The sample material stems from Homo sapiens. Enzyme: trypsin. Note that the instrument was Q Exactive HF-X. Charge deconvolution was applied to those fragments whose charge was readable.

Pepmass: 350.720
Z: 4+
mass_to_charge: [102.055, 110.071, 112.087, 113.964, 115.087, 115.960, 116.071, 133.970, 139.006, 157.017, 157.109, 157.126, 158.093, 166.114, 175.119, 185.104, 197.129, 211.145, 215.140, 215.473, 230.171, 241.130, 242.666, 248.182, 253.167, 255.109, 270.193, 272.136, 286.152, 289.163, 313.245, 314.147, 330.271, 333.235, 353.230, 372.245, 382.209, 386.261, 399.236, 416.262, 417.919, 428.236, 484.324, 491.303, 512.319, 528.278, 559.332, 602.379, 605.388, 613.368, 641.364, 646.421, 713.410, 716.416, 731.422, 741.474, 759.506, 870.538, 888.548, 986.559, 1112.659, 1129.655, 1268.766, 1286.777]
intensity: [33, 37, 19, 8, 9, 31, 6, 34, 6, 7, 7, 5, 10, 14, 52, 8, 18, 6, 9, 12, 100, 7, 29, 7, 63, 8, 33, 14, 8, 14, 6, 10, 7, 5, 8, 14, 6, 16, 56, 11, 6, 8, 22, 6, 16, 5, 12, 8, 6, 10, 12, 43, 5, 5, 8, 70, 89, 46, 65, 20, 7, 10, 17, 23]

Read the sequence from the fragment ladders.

The precursor m/z of 350.720 at charge 4+ translates to a neutral mass of 1398.851 Da.

y ladder, starting at 19.018 for water plus a proton, read from the C-terminus:
y1 175.119: +156.101 = R
y2 289.163: +114.044 = N
y3 646.421: +357.258 = K(+229.16)
y4 759.506: +113.085 = L/I
y5 888.548: +129.042 = E
y(n) 1286.777: +398.229 = unidentified residues
What remains between the final y ion and the whole peptide (MH+)? 113.08 = L/I

Take a proton (1.007) as the start and read the b series from the N-terminus:
b2 270.193: +269.186 = a gap (could be L/I + R, in either order)
b3 399.236: +129.043 = E
b4 512.319: +113.083 = L/I
b5 641.364: +129.045 = E

b 270.193 plus y 1286.777 differs from the neutral mass plus two protons by 156.10 = R

IREIELK[TMT6plex]NR matches; calculated mass 1398.851 Da. Note that the steps do not separate L from I.

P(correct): 99%
Interpreted peaks:
- 102.06: imm(E)
- 112.09: imm(R-NH3)
- 157.11: y1-H2O
- 158.09: y1-NH3
- 175.12: y1
- 230.17: cleaved tag
- 253.17: b2-NH3
- 270.19: b2
- 272.14: y2-NH3
- 286.15: RE internal
- 289.16: y2
- 382.21: b3-NH3
- 399.24: b3
- 484.32: a4
- 512.32: b4
- 528.28: REIE internal
- 613.37: a5
- 641.36: b5
- 646.42: y3
- 759.51: y4
- 870.54: y5-H2O
- 888.55: y5
- 1112.66: y7-H2O
- 1268.77: y8-H2O
- 1286.78: y8